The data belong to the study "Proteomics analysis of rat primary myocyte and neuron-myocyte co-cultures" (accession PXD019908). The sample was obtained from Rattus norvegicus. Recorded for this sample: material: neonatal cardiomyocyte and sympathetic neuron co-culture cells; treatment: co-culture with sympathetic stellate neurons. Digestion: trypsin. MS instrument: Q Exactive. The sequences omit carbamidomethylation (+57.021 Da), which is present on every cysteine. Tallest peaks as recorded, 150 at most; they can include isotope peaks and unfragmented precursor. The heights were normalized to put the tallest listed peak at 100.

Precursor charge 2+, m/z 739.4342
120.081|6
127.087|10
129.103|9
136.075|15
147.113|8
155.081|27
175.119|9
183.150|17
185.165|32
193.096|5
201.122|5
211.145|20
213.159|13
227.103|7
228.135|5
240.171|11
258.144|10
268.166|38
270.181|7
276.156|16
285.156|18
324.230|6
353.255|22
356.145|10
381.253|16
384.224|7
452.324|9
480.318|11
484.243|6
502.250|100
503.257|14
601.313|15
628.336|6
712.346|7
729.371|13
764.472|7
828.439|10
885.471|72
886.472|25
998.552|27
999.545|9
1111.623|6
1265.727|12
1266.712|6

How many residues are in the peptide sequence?
Length: 14 residues.

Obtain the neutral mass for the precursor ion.
M = (m/z − 1.00728) × 2 = 1476.854 Da.

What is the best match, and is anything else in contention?
- VLGPLIGVQVPEEK: confident

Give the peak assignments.
127.087 internal GP-28 | 129.103 y1-18 | 147.113 y1 | 155.081 internal GP | 183.150 internal PL-28 | 185.165 a2 | 211.145 internal PL | 213.159 b2 | 227.103 internal PE | 228.135 internal VQ | 258.144 y2-18 | 268.166 internal LGP | 270.181 b3 | 276.156 y2 | 285.156 internal GVQ | 324.230 internal PLI | 356.145 internal PEE | 384.224 internal GVQV | 452.324 a5 | 480.318 b5 | 484.243 y4-18 | 502.250 y4 | 503.257 y4 isotope | 601.313 y5 | 712.346 y6-17 | 729.371 y6 | 828.439 y7 | 885.471 y8 | 886.472 y8 isotope | 998.552 y9 | 1111.623 y10 | 1265.727 y12